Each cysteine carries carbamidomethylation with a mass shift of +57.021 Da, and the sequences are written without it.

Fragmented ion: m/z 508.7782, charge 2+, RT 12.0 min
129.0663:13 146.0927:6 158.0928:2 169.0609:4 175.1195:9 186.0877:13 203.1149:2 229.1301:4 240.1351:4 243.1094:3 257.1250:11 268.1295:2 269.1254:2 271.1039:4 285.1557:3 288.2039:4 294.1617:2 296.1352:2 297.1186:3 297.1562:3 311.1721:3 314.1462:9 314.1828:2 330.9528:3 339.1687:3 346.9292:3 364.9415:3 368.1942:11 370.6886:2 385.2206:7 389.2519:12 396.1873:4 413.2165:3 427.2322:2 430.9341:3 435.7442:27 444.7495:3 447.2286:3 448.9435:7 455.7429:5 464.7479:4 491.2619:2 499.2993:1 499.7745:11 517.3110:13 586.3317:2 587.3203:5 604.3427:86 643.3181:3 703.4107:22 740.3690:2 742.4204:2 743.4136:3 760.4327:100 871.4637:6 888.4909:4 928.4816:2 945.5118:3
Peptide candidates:
1) AGQGVSQTLR, 99%
Modifications: none; Formula: C41H73N15O15; Share of listed intensity explained: 82%; Species: Homo sapiens; Precursor neutral mass: 1015.542 Da; Order not fixed by the main ion series: none
Peak assignments: y7 at 760.4327 | y5 at 604.3427 | y8-H2O++ at 435.7442 | y6 at 703.4107 | b2 at 129.0663 | y4 at 517.3110 | internal GQ at 186.0877 | y3 at 389.2519 | b3 at 257.1250 | precursor-H2O++ at 499.7745 | b4 at 314.1462 | y1 at 175.1195 | a5 at 385.2206 | y8-NH3 at 871.4637 | y5-NH3 at 587.3203 | a3 at 229.1301 | b5-NH3 at 396.1873 | y2 at 288.2039 | y9-NH3++ at 464.7479 | y8 at 888.4909 | b5 at 413.2165 | y8++ at 444.7495 | y7-NH3 at 743.4136 | internal QGV at 285.1557 | internal GQG at 243.1094 | b4-NH3 at 297.1186 | y9 at 945.5118 | b4-H2O at 296.1352 | y9-NH3 at 928.4816 | y5-H2O at 586.3317 | y1-NH3 at 158.0928 | y5-NH3++ at 294.1617 | y7-H2O at 742.4204 | y4-H2O at 499.2993

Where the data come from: The sample originates from Homo sapiens. Tandem mass spectra were obtained by HCD.